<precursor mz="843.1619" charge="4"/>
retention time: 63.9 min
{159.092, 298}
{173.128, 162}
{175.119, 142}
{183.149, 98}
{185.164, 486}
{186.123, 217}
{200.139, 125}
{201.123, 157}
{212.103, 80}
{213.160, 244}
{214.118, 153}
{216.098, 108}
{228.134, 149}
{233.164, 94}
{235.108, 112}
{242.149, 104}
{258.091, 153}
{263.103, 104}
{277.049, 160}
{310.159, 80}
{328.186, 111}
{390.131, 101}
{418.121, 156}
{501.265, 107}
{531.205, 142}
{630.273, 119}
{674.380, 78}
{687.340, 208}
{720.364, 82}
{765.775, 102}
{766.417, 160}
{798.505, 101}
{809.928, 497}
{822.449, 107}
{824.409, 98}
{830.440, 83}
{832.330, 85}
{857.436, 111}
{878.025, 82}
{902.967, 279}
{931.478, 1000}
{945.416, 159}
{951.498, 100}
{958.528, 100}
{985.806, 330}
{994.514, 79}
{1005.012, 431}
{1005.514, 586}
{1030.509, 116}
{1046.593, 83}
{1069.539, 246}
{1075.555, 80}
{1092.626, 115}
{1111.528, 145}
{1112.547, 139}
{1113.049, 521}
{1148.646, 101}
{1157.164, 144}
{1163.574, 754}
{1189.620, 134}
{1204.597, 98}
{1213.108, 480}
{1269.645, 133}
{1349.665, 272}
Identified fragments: y1 175.119 | y13^2 766.417 | y14^2 809.928 | y15^2 902.967 | y16^2 931.478 | y17^2 1005.012 | y18^2 1069.539 | y19^2 1113.049 | y20^2 1163.574 | y21^2 1213.108 | y22^2 1269.645 | y23^2 1349.665 | y25^3 985.806 | b2 213.160 | b3 328.186 | b7 832.330 | b8 945.416 | y21-NH3^2 1204.597 | a2 185.164 | internal VT-CO 173.128 | internal KA 200.139 | internal VT 201.123 | internal PC[+57.0215] 258.091 | internal PC[+57.0215]C[+57.0215] 418.121 | internal PC[+57.0215]C[+57.0215]I 531.205 | internal PC[+57.0215]C[+57.0215]IV 630.273 | imm W 159.092 | y17^2 iso1 1005.514
Best match: LVDSPC[+57.0215]C[+57.0215]IVTSQ[+0.9840]FGWSANMERIMKAQALR [98%]
Calculated monoisotopic mass: 3368.6138 Da
Precursor mass error: +1.4 ppm
Explained intensity: 67%
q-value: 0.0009
Source protein: Heat shock protein 83 (Hsp83, P02828)
Location: 577-605
Taxon: Drosophila melanogaster
Measured neutral mass: 3368.618 Da
Stretches of unproven order: L1-V2, P5-C6, A17-L28

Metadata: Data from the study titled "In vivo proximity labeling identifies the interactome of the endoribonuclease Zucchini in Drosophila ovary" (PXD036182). Organism(s): Drosophila melanogaster. Recorded for this sample: material: ovary; genotype: transgenic Zucchini-TurboID; treatment: bait: Zucchini-TurboID; extract: streptavidin-enriched biotinylated peptides. Protein cleavage by trypsin. Instrument: Orbitrap Eclipse, HCD.